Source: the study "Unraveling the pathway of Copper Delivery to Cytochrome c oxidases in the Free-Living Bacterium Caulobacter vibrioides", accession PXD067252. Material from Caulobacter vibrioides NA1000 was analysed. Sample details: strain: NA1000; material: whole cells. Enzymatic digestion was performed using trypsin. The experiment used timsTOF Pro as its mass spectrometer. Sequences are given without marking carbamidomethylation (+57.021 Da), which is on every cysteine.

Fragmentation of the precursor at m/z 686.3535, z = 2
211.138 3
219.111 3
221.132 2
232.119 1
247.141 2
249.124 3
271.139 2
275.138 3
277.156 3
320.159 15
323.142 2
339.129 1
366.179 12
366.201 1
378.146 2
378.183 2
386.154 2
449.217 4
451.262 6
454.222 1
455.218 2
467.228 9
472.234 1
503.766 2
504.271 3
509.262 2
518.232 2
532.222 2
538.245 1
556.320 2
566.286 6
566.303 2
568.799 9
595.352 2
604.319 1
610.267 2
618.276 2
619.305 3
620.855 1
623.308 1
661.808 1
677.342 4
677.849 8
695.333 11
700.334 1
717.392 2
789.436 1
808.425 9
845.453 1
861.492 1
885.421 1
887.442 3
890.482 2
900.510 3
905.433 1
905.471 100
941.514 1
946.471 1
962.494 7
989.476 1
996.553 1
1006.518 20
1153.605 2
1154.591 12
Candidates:
1) FAFTPLEDYLR (0.99)
PTMs: none
Chemical formula: C66H94N14O18
Precursor error: +3.9 ppm
Explained intensity: 68%
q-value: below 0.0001
Taxon: Caulobacter vibrioides
Measured neutral mass: 1370.692 Da
Fragment ions: y3 at 451.262, y4 at 566.286, y5 at 695.333, y6 at 808.425, y7 at 905.471, y8 at 1006.518, y8++ at 503.766, y9 at 1153.605, b2 at 219.111, b3 at 366.179, b4 at 467.228, y8-NH3 at 989.476, b4-H2O at 449.217, parent-H2O++ at 677.342, parent-NH3++ at 677.849, int FT at 249.124, int YL at 277.156, int AFT at 320.159, int PLEDY at 618.276